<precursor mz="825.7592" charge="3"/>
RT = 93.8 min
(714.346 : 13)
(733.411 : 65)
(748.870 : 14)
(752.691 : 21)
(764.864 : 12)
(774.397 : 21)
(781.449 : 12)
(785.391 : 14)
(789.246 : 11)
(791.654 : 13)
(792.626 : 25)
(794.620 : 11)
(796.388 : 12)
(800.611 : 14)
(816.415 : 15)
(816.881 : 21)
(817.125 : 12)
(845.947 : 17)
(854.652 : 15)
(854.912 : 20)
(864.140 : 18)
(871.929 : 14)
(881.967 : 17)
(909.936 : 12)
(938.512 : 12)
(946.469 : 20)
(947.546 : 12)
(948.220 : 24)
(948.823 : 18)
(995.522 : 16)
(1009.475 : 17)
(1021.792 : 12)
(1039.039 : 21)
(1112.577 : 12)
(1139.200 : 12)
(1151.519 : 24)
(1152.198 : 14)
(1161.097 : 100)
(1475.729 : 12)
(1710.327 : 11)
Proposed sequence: GPPFSDLASMQHFITLPHVQPR
How sure: 0.90
Formula: C113H171N31O30S | Precursor mass error: +1.2 ppm | Backbone bonds with an ion: 8 of 21 | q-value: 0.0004 | Taxon: Mus musculus
Ions assigned:
1161.10 y20²⁺
733.41 y6
1039.04 y18²⁺
774.40 y20³⁺
845.95 y14²⁺
995.52 y17²⁺
871.93 b16²⁺
785.39 b8
714.35 b7
947.55 y8
764.86 b14²⁺
1112.58 y19²⁺

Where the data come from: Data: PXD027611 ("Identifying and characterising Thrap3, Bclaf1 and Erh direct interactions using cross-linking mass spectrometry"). The biological source of the sample is Mus musculus. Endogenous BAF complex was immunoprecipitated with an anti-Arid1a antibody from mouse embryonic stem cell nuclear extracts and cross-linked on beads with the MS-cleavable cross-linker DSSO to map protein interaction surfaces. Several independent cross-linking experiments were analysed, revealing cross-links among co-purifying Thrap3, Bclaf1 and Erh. Conditions of this sample: strain: mouse embryonic stem cells; material: nuclear extract; treatment: DSSO cross-linking; extract: anti-ARID1A immunoprecipitation, high-pH reversed-phase fractionated. The proteins underwent trypsin digestion. The peptide ions were fragmented by CID; the mass spectrometer was Orbitrap Fusion Lumos.